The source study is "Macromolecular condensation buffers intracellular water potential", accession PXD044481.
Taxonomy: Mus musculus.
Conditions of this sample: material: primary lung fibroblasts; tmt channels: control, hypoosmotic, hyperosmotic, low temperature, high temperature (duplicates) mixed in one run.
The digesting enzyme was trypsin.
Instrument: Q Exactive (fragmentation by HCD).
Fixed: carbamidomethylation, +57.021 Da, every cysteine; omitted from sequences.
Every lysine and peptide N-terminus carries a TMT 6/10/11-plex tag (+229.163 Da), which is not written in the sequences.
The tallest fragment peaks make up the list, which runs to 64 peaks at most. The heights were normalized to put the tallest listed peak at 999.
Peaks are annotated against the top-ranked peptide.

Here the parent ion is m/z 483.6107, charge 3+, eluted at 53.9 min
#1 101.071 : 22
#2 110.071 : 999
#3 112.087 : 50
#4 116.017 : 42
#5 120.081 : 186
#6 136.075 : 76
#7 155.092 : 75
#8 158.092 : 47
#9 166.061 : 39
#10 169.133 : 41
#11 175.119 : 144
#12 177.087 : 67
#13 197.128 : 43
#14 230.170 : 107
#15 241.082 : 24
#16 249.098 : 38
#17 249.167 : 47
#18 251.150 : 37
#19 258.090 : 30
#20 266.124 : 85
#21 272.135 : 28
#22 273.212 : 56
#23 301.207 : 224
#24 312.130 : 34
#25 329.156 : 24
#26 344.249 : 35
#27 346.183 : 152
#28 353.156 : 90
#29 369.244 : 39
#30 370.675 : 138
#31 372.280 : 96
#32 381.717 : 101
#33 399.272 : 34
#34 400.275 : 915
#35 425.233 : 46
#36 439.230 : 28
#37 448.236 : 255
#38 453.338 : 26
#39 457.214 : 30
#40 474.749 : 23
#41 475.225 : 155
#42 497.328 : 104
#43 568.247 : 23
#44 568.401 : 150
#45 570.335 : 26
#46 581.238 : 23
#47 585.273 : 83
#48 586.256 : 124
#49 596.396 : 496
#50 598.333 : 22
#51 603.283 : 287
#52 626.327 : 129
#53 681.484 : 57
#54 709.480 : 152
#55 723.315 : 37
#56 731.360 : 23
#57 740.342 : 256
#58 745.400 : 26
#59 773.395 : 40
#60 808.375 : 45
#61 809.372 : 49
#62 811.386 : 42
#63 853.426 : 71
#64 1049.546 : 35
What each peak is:
101.071 → immonium Q
110.071 → immonium H
112.087 → immonium R-NH3
158.092 → y1-NH3
169.133 → internal VP-CO
175.119 → y1
197.128 → internal VP
230.170 → cleaved tag
251.150 → internal IH
266.124 → internal HQ
272.135 → y2-NH3
273.212 → a1
301.207 → b1
329.156 → y3-NH3
346.183 → y3
370.675 → y6++
372.280 → a2
400.275 → b2
457.214 → y4-H2O
475.225 → y4
497.328 → b3
568.401 → a4
585.273 → y5-H2O
586.256 → y5-NH3
596.396 → b4
603.283 → y5
681.484 → a5
709.480 → b5
723.315 → y6-NH3
740.342 → y6
853.426 → y7
1049.546 → y9
Peptide call: AVPVIHQEGNR - 99%
Mods: only the fixed ones; Chemical formula: C60[13C]4H106N19[15N]O18; Monoisotopic mass: 1447.8099 Da; Precursor error: +0.3 ppm; Explained intensity: 75%; Backbone bonds with an ion: 9 of 10; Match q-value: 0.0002; Protein match: AH receptor-interacting protein (Aip, O08915); Species: Mus musculus